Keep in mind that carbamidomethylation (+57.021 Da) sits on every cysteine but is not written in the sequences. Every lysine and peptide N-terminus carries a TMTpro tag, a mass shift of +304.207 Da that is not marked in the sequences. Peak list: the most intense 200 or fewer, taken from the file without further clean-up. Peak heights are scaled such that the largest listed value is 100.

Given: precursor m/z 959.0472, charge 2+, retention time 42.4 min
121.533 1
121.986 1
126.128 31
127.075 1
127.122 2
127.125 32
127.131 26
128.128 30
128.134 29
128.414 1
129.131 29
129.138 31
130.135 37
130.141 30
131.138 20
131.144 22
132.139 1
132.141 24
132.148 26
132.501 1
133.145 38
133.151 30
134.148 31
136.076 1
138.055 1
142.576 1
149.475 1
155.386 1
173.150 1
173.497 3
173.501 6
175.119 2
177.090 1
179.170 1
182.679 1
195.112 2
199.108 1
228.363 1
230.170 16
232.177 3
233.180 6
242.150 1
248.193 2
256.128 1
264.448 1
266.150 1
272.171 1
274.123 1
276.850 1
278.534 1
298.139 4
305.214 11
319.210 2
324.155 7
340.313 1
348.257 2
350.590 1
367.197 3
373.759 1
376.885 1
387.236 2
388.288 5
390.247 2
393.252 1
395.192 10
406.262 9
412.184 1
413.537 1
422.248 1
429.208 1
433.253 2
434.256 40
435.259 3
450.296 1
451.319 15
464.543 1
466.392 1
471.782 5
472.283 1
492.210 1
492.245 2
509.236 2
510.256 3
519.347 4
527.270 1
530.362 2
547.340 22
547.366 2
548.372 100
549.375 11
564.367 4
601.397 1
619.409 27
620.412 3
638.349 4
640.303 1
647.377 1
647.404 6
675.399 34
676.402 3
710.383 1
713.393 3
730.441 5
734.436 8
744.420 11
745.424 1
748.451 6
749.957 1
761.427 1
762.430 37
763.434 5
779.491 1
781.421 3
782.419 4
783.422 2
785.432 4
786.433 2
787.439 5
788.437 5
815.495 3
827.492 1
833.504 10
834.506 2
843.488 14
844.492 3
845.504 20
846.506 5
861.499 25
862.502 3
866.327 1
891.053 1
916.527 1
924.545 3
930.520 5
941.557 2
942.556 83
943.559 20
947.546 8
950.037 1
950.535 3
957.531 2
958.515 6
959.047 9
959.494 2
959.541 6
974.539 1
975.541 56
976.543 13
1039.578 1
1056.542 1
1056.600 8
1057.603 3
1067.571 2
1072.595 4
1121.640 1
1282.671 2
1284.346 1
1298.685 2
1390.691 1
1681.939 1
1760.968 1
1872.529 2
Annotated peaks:
451.32 → y(1) +K
548.37 → y(2) +P
619.41 → y(3) +A
748.45 → y(4) +E
845.50 → y(5) +P
942.56 → y(6) +P
471.78 → y(6)^2
1056.60 → y(7) +N
434.26 → b(1) +E
547.34 → b(2) +L
675.40 → b(3) +Q
762.43 → b(4) +S
861.50 → b(5) +V
975.54 → b(6) +N
1072.60 → b(7) +P
1298.69 → b(9) +PE
530.36 → y(2)-H2O
601.40 → y(3)-H2O
730.44 → y(4)-H2O
827.49 → y(5)-H2O
924.55 → y(6)-H2O
1039.58 → y(7)-NH3
744.42 → b(4)-H2O
843.49 → b(5)-H2O
406.26 → a(1)
519.35 → a(2)
647.40 → a(3)
734.44 → a(4)
833.50 → a(5)
947.55 → a(6)
950.04 → prec-H2O^2
950.54 → prec-NH3^2
959.05 → prec^2
195.11 → PP internal
242.15 → LQ internal
298.14 → PEA internal
324.16 → PPE internal
395.19 → PPEA internal
429.21 → QSVN internal
492.25 → PPEAP internal
305.21 → whole tag
126.13 → reporter
127.12 → reporter
127.13 → reporter
127.13 → reporter
128.13 → reporter
128.13 → reporter
129.13 → reporter
129.14 → reporter
130.14 → reporter
130.14 → reporter
131.14 → reporter
131.14 → reporter
132.14 → reporter
132.14 → reporter
132.15 → reporter
133.15 → reporter
133.15 → reporter
134.15 → reporter
435.26 → b(1)+i
472.28 → y(6)^2+i
549.38 → y(2)+i
620.41 → y(3)+i
676.40 → b(3)+i
745.42 → b(4)-H2O+i
763.43 → b(4)+i
834.51 → a(5)+i
844.49 → b(5)-H2O+i
846.51 → y(5)+i
862.50 → b(5)+i
943.56 → y(6)+i
959.54 → prec^2+i
976.54 → b(6)+i
1057.60 → y(7)+i
First choice: ELQSVNPPEAPK
Match probability: 99%
Formula: C73[13C]14H143N17[15N]4O26; Monoisotopic mass: 1916.0864 Da; Error: -3.4 ppm; Intensity explained: 87%; Cleavages seen: 11 of 11; Measured neutral mass: 1916.080 Da; Residues the ladder does not order: none

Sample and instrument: Sample source (organism): Rattus norvegicus. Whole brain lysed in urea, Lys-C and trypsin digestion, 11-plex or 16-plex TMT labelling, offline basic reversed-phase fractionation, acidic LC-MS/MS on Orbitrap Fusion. Recorded for this sample: material: whole brain. Proteolytic enzyme: trypsin. Acquired on Orbitrap Fusion with HCD.